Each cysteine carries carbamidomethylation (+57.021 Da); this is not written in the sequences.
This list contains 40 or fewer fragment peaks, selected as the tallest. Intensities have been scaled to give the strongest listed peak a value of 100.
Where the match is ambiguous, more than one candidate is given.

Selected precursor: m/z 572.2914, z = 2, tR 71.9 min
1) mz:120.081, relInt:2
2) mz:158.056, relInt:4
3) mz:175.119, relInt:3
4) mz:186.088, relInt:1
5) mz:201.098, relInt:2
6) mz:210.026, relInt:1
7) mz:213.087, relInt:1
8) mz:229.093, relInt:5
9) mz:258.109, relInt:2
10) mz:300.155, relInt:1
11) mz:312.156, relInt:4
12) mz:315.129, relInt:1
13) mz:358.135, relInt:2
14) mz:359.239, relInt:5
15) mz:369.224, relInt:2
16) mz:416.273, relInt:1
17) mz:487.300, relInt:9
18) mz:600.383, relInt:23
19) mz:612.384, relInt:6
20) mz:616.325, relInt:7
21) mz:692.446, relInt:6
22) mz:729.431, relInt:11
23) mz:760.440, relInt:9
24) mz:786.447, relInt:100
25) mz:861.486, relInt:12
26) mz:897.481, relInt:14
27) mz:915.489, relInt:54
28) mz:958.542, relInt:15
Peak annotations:
ion	m/z
y7	786.45
y8	915.49
y5	600.38
y8-H2O	897.48
y6	729.43
y4	487.30
b3	229.09
y3	359.24
b2	158.06
y1	175.12
internal-GAE	258.11
a3	201.10
b4	358.14
internal-GEL	300.16
internal-GAEG	315.13
Call: [Carbamyl]-GGAEGELQALR (highly likely)
PTMs: carbamylation on the N-terminus | Bond coverage: 8 of 10 | Neutral mass: 1142.568 Da | Residues whose order the peaks leave open: G1-G2, A9-L10

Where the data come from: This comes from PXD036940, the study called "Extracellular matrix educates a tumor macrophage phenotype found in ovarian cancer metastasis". Source species: Homo sapiens. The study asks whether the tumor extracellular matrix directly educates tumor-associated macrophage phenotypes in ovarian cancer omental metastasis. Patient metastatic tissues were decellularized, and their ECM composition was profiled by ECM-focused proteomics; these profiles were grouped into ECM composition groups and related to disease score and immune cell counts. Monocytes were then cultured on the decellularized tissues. Experimental condition: clinical group: ovarian cancer metastasis; extract: ECM enrichment, urea solubilization, trypsin digest. The sample was digested using trypsin. Instrument for these spectra: Q Exactive.